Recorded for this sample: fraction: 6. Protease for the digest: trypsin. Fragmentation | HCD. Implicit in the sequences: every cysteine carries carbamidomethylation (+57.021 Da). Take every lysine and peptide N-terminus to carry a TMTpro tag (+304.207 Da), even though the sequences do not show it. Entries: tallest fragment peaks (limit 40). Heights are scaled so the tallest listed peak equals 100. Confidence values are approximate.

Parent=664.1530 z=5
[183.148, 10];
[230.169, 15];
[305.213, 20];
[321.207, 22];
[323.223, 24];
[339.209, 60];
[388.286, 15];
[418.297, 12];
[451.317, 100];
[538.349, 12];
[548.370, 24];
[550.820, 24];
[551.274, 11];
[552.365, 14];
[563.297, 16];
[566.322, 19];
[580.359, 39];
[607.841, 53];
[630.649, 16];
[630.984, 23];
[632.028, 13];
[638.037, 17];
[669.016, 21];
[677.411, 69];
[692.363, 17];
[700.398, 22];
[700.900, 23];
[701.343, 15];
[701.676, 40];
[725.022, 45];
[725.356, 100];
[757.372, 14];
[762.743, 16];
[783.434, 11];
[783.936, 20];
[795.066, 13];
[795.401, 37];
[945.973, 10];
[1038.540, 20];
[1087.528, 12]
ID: RLEQTPVRDPS(ph)PEPDAPLLGSPEK
Est. probability: 0.60
Next best: RLEQTPVRDPSPEPDAPLLGS(ph)PEK (0.25); anything else (0.15)
Peak assignments, assuming the first:
[183.148, 10] "unassigned";
[230.169, 15] "unassigned";
[305.213, 20] "intact tag";
[321.207, 22] "unassigned";
[323.223, 24] "unassigned";
[339.209, 60] "y3++";
[388.286, 15] "unassigned";
[418.297, 12] "unassigned";
[451.317, 100] "y1+";
[538.349, 12] "unassigned";
[548.370, 24] "unassigned";
[550.820, 24] "unassigned";
[551.274, 11] "unassigned";
[552.365, 14] "unassigned";
[563.297, 16] "unassigned";
[566.322, 19] "unassigned";
[580.359, 39] "y2+";
[607.841, 53] "unassigned";
[630.649, 16] "b13+++";
[630.984, 23] "b13+++ iso1";
[632.028, 13] "unassigned";
[638.037, 17] "unassigned";
[669.016, 21] "unassigned";
[677.411, 69] "y3+";
[692.363, 17] "unassigned";
[700.398, 22] "b9++";
[700.900, 23] "b9++ iso1";
[701.343, 15] "b15+++";
[701.676, 40] "unassigned";
[725.022, 45] "b16+++";
[725.356, 100] "b16+++ iso1";
[757.372, 14] "b17+++";
[762.743, 16] "unassigned";
[783.434, 11] "b11-H3PO4++";
[783.936, 20] "b11-H3PO4++ iso1";
[795.066, 13] "b18+++";
[795.401, 37] "unassigned";
[945.973, 10] "unassigned";
[1038.540, 20] "unassigned";
[1087.528, 12] "unassigned"